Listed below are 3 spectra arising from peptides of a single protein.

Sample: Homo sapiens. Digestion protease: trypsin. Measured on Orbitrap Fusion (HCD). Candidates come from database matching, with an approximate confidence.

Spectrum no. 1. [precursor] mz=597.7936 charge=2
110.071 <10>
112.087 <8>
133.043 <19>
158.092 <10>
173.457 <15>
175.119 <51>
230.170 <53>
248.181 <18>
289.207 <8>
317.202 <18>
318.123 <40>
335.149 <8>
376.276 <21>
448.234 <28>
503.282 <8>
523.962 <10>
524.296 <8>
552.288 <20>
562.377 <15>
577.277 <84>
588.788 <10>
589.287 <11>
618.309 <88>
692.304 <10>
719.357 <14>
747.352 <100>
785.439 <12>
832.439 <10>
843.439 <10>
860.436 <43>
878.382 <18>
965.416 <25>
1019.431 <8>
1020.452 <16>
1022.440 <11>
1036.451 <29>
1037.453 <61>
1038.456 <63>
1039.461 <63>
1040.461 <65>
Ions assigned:
imm(R-NH3) 112.087
imm(C(cam)) 133.043
y(1)-NH3+ 158.092
y(1)+ 175.119
whole tag 230.170
a(1)+ 289.207
b(1)+ 317.202
y(2)-NH3+ 318.123
y(2)+ 335.149
y(3)+ 448.234
b(2)+ 503.282
y(4)+ 577.277
prec-H2O++ 588.788
prec-H2O++ 13C 589.287
b(3)+ 618.309
y(5)+ 692.304
a(4)+ 719.357
b(4)+ 747.352
a(5)+ 832.439
b(5)+ 860.436
y(6)+ 878.382
Likeliest peptide: (tmt)-SWDEIC(cam)R (prob. 0.99)

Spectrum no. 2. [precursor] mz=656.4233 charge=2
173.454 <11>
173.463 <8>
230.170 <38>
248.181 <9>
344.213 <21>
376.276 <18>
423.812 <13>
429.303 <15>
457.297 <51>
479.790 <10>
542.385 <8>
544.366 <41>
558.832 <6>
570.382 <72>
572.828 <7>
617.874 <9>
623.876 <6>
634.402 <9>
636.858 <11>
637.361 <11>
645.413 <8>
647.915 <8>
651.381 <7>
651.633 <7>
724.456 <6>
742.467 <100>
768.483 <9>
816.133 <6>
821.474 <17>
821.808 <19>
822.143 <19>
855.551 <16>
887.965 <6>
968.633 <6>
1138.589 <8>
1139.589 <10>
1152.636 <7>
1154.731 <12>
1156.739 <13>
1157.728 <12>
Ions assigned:
whole tag 230.170
b(1)+ 344.213
y(1)+ 376.276
a(2)+ 429.303
b(2)+ 457.297
a(3)+ 542.385
y(3)+ 544.366
b(3)+ 570.382
y(4)+ 645.413
prec-NH3++ 647.915
y(5)-H2O+ 724.456
y(5)+ 742.467
b(5)+ 768.483
y(6)+ 855.551
y(7)+ 968.633
Likeliest peptide: (tmt)-NLLPTPAK(tmt) (prob. 0.99)

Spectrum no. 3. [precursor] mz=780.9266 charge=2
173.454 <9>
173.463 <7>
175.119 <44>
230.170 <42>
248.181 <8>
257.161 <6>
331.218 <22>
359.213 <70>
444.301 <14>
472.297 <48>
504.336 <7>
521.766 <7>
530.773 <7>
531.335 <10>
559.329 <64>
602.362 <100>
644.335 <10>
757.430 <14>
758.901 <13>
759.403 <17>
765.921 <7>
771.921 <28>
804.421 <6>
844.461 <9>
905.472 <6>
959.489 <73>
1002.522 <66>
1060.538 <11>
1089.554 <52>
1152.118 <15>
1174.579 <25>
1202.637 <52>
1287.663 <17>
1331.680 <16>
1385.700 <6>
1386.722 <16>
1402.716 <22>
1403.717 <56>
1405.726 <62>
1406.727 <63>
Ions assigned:
y(1)+ 175.119
whole tag 230.170
y(2)-NH3+ 257.161
a(1)+ 331.218
b(1)+ 359.213
a(2)+ 444.301
b(2)+ 472.297
a(3)+ 531.335
b(3)+ 559.329
y(5)+ 602.362
b(5)+ 757.430
prec-H2O++ 771.921
y(7)+ 804.421
b(6)+ 844.461
y(8)+ 905.472
b(7)+ 959.489
y(9)+ 1002.522
b(8)+ 1060.538
y(10)+ 1089.554
b(9)+ 1174.579
y(11)+ 1202.637
b(10)+ 1287.663
b(11)+ 1386.722
Likeliest peptide: (tmt)-ELSPTSDTNLVR (prob. 0.99)

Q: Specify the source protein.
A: Dynein axonemal heavy chain 7 (DNAH7, Q8WXX0).